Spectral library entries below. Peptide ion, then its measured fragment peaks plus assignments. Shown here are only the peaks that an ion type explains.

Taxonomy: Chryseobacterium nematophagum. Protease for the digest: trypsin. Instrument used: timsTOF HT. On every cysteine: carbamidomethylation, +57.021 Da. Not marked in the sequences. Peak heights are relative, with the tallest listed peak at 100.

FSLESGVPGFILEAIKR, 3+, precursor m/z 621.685
318.182 / 2 [int. GFI]
330.167 / 2 [int. SLE]
330.181 / 4 [b3-H2O]
477.235 / 2 [b4]
487.335 / 4 [y4]
528.315 / 3 [int. PGFIL]
536.272 / 1 [a5]
564.272 / 1 [b5]
616.381 / 6 [y5]
650.398 / 2 [y12++]
650.894 / 2 [y12++ M+1]
720.355 / 2 [b7]
729.463 / 16 [y6]
758.435 / 8 [y14++]
814.969 / 2 [y15++]
842.540 / 6 [y7]
858.492 / 3 [y16++]
989.625 / 2 [y8]
1021.499 / 2 [b10]
1046.626 / 2 [y9]
1143.690 / 100 [y10]
1386.806 / 11 [y13]
1497.837 / 3 [y14-H2O]
1515.847 / 11 [y14]
1628.939 / 7 [y15]
Probability: 0.99

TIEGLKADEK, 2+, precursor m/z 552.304
258.145 / 6 [y2-H2O]
276.153 / 4 [y2]
315.166 / 1 [int. KAD]
344.179 / 1 [b3]
370.245 / 2 [int. GLKA]
391.183 / 2 [y3]
401.204 / 2 [b4]
428.251 / 4 [int. EGLK]
444.211 / 2 [y4-H2O]
462.220 / 13 [y4]
486.291 / 2 [a5]
496.273 / 1 [b5-H2O]
514.289 / 2 [b5]
572.304 / 3 [y5-H2O]
590.314 / 15 [y5]
703.401 / 8 [y6]
713.417 / 2 [b7]
742.410 / 4 [y7-H2O]
760.421 / 26 [y7]
810.437 / 2 [b8-H2O]
828.448 / 19 [b8]
871.453 / 24 [y8-H2O]
889.463 / 100 [y8]
929.490 / 1 [a9]
957.485 / 3 [b9]
1002.547 / 5 [y9]
1003.557 / 1 [y9 M+1]
1103.598 / 35 [parent]
Probability: 0.99